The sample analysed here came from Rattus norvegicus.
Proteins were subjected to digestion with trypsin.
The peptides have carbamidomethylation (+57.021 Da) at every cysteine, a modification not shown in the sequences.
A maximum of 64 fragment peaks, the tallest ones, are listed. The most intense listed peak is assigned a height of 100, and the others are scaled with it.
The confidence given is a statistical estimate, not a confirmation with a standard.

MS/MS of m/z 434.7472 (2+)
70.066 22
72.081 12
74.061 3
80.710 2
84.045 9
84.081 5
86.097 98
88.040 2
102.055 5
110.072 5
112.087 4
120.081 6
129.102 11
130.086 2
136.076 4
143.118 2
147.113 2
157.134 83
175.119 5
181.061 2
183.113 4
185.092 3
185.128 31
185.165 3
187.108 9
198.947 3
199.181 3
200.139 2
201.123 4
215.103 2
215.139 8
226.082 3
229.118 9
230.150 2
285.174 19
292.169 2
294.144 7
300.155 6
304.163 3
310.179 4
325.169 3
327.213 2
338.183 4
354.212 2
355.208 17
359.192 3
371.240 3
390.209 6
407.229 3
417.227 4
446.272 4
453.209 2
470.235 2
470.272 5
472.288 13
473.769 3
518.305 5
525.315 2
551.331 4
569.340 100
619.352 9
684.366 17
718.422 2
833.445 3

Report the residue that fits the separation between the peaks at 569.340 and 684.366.
A difference of 115.026 is observed; it matches aspartate (D), residue mass 115.027.

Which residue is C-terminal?
It is valine (V).

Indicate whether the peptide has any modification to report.
No reportable modification.

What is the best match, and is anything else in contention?
1. ALDPTRPV (0.98)

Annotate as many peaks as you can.
imm(P)	70.066
imm(V)	72.081
imm(T)	74.061
imm(L/I)	86.097
imm(D)	88.040
imm(R-NH3)	112.087
a(2)	157.134
b(2)	185.128
LD-CO internal	201.123
y(2)	215.139
LD internal	229.118
y(5)++	285.174
b(3)	300.155
y(3)-NH3	354.212
PTR internal	355.208
y(3)	371.240
DPTR internal	470.235
y(4)	472.288
y(5)-H2O	551.331
y(5)	569.340
y(6)	684.366

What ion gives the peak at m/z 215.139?
The peak at m/z 215.139 is the ion y(2), which here means the last 2 residues (PV), charge 1+.

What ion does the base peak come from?
The identity of the m/z 569.340 peak is y(5): the last 5 residues (PTRPV), charge 1+.

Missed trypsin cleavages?
No missed cleavages.

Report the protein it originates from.
Beta-glucuronidase (Gusb, P06760), residues 468 to 475.